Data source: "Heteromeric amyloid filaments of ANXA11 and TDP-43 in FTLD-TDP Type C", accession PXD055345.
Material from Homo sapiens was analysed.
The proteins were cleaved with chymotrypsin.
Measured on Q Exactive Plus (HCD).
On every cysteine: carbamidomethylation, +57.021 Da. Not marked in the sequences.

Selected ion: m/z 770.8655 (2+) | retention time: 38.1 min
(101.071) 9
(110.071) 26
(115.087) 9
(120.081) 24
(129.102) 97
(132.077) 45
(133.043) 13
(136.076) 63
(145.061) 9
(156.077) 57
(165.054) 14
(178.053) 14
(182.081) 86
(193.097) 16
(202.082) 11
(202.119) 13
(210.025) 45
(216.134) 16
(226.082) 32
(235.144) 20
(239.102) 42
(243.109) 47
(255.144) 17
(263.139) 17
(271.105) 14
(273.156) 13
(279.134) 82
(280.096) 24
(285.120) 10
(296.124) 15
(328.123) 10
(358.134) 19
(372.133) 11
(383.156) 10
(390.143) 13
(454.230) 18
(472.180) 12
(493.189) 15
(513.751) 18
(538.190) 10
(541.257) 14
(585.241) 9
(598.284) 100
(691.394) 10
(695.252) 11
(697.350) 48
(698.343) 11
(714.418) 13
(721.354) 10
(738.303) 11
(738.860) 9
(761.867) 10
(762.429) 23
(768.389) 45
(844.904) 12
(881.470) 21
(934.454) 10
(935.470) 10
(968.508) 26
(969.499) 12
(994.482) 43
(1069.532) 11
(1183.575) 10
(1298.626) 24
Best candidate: NQDNTSLAVGSKSGY
Chance of being right: 0.99
Modified residues: none
Calculated mass: 1539.7165 Da
Share of listed intensity explained: 44%
Bonds covered: 12 of 14
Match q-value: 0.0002
Neutral mass: 1539.716 Da
Order taken from the database: N1-Q2, K12-S13
Assignments: imm(Q) = 101.071, imm(Y) = 136.076, internal GS = 145.061, y1 = 182.081, internal SK = 216.134, b2-NH3 = 226.082, y2 = 239.102, b2 = 243.109, internal GSK-H2O = 255.144, internal GSK = 273.156, b3 = 358.134, y4 = 454.230, b4 = 472.180, y5 = 541.257, y6 = 598.284, y7 = 697.350, precursor-H2O^2 = 761.867, y8 = 768.389, y9 = 881.470, y10 = 968.508, y13 = 1298.626